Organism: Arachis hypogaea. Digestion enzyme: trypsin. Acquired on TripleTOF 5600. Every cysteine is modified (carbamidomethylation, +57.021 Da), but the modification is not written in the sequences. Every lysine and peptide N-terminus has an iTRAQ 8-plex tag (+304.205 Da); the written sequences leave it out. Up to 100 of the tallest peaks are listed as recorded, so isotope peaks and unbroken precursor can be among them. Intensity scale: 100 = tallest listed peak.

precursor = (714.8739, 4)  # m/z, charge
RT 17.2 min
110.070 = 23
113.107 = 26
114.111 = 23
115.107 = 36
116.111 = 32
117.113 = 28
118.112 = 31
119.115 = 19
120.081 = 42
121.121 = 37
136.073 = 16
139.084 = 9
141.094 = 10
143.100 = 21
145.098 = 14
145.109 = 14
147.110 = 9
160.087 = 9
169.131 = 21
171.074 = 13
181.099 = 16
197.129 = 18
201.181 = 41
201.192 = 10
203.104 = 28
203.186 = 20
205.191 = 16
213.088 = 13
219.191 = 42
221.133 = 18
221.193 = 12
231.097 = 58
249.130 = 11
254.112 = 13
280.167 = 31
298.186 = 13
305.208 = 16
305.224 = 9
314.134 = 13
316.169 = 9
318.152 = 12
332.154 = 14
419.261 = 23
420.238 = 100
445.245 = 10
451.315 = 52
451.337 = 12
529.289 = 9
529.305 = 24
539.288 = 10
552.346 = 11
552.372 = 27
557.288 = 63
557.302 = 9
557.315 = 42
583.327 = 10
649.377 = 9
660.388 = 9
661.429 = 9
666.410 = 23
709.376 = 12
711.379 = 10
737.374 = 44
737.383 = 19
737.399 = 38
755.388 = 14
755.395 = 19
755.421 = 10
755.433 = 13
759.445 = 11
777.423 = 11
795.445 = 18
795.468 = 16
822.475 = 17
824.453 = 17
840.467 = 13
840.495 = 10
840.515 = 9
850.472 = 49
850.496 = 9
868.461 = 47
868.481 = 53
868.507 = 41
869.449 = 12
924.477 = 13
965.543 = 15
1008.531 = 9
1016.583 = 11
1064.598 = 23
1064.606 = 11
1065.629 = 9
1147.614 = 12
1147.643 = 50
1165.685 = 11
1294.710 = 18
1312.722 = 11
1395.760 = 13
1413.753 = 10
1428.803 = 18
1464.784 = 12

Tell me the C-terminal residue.
Lysine (K)

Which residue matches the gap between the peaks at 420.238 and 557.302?
The gap is 137.064, which matches histidine (H), residue mass 137.059.

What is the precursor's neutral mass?
The expression (m/z − 1.00728) × 4 evaluates to 2855.466 Da.

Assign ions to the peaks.
  451.315 y1
  552.372 y2
  666.410 y3
  795.445 y4
  924.477 y5
  420.238 b1
  557.302 b2
  755.395 b4
  868.481 b5
  965.543 b6
  1064.606 b7
  583.327 b8^2+
  1312.722 b9
  1413.753 b10
  649.377 y3-NH3
  1008.531 y6-NH3
  539.288 b2-H2O
  737.383 b4-H2O
  850.472 b5-H2O
  1147.643 b8-H2O
  1294.710 b9-H2O
  1395.760 b10-H2O
  529.305 a2
  445.245 internal PVTF
  110.070 immonium H
  113.107 tag reporter
  114.111 tag reporter
  115.107 tag reporter
  116.111 tag reporter
  117.113 tag reporter
  118.112 tag reporter
  119.115 tag reporter
  121.121 tag reporter

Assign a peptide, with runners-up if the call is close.
  DHPTIPVTFTSTTETEENTK: 99%

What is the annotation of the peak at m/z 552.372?
The ion y2 accounts for m/z 552.372: the last 2 residues (TK), charge 1+.

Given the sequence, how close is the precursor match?
By calculation the m/z is 714.8735, which means an error of +0.5 ppm.

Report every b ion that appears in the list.
b1, b2, b4, b5, b6, b7, b8, b9 and b10.

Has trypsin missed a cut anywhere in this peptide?
Missed sites: 0.